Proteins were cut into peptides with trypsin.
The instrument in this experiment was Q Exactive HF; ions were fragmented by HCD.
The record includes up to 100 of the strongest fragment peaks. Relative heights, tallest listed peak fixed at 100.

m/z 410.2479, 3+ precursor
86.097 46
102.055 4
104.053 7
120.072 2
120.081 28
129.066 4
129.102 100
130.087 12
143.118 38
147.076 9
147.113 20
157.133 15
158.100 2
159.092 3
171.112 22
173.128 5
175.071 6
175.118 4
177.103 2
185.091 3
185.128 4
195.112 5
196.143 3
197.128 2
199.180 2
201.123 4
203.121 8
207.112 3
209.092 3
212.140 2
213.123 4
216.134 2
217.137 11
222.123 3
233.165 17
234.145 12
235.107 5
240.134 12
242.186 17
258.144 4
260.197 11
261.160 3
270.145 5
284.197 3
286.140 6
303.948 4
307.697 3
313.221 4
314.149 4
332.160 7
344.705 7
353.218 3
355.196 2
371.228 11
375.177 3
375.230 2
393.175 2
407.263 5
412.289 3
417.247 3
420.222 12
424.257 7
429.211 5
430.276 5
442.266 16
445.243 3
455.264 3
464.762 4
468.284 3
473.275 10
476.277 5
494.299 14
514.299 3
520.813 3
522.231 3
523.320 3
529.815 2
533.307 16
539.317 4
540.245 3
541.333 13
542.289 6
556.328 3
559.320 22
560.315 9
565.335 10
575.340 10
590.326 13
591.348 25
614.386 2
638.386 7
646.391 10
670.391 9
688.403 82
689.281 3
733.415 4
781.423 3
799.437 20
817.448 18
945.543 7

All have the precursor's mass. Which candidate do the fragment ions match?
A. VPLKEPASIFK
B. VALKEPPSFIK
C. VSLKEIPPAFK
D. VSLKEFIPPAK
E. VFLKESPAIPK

VALKEPPSFIK, listed as B.

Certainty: secure
Annotated peaks:
- Imm-L/I, 86.097
- Imm-E, 102.055
- Imm-F, 120.081
- y1-H2O, 129.102
- y1-NH3, 130.087
- a2, 143.118
- y1, 147.113
- AL-CO internal, 157.133
- b2, 171.112
- PS internal, 185.091
- AL internal, 185.128
- PP internal, 195.112
- SF-CO internal, 207.112
- FI-CO internal, 233.165
- SF internal, 235.107
- KE-H2O internal, 240.134
- y2-H2O, 242.186
- KE internal, 258.144
- y2, 260.197
- FI internal, 261.160
- b3, 284.197
- ALK internal, 313.221
- PSF-H2O internal, 314.149
- PSF internal, 332.160
- y6 2+, 344.705
- LKE-H2O internal, 353.218
- KEP internal, 355.196
- LKE internal, 371.228
- y3, 407.263
- b4, 412.289
- PPSF internal, 429.211
- ALKE internal, 442.266
- PSFI internal, 445.243
- y8-NH3 2+, 464.762
- LKEP internal, 468.284
- y8 2+, 473.275
- y4, 494.299
- y9-H2O 2+, 520.813
- b5-H2O, 523.320
- y9 2+, 529.815
- b10-NH3 2+, 533.307
- b5, 541.333
- y10-H2O 2+, 556.328
- y10 2+, 565.335
- y5, 591.348
- b6, 638.386
- y6-H2O, 670.391
- y6, 688.403
- y7-H2O, 799.437
- y7, 817.448
- y8, 945.543